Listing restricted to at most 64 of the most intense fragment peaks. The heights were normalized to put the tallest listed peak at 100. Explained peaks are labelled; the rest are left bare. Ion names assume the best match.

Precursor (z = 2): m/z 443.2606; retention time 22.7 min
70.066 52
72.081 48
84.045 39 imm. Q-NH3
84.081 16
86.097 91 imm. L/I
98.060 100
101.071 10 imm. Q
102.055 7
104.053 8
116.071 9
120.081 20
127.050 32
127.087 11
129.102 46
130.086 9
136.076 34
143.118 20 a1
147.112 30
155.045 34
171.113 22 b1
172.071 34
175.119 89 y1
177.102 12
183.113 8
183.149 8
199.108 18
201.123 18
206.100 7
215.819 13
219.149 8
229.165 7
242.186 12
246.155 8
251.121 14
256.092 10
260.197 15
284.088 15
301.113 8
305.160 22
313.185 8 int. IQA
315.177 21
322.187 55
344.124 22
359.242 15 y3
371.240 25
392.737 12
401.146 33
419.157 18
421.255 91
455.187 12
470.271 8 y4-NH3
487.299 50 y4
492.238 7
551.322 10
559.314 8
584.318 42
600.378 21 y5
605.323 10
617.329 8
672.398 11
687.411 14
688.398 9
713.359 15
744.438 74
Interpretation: (+57.02)-LDIQALR
Reliability: more likely than not, 80%
Alternatives: IGDLGLAAR, less likely, 10%
Observed mass: 884.507 Da

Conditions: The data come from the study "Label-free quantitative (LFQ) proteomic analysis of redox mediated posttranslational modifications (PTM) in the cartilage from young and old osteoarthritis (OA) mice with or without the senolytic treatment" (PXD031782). Species: Mus musculus. The study asks whether intra-articular senolytic treatment (UBX0101, a p53/MDM2 interaction inhibitor) changes oxidative post-translational modifications (advanced glycation and lipoxidation end products) and protein abundance in knee joint cartilage of young and aged mice with surgically induced osteoarthritis. Young (10 week) and aged (19 month) male mice received anterior cruciate ligament transection and then vehicle or UBX0101 injections, and cartilage proteins were analysed by label-free proteomics. For digestion, trypsin was used. Acquisition was done on Q Exactive HF.